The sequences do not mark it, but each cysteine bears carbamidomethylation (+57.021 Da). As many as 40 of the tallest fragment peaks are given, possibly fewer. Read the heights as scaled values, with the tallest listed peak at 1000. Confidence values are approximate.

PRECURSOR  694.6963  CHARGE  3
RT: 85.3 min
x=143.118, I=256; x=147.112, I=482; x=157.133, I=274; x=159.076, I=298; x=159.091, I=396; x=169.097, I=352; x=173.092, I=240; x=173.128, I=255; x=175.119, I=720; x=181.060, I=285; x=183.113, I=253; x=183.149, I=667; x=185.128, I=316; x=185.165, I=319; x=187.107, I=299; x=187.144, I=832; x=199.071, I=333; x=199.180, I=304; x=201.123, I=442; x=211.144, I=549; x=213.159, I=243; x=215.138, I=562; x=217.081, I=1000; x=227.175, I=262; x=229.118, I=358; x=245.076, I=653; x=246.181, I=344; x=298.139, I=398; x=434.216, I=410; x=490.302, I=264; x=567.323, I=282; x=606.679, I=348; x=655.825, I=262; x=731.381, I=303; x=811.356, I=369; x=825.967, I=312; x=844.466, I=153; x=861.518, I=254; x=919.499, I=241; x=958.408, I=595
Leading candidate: DESTFMRPIYAGNALAVVK
Assignment confidence: 0.60
Close rivals: none
Fragment ions: 147.112 = y1, 246.181 = y2, 173.128 = y3^2, 919.499 = y17^2, 245.076 = b2, 217.081 = a2

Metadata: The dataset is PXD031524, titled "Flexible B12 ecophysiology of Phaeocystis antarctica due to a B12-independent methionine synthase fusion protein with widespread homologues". Biological source: Phaeocystis antarctica. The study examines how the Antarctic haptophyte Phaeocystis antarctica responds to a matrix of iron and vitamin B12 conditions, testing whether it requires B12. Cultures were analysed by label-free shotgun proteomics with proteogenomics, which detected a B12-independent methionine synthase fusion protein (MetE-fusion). The protein sample was treated with trypsin for digestion. Acquired on Q Exactive.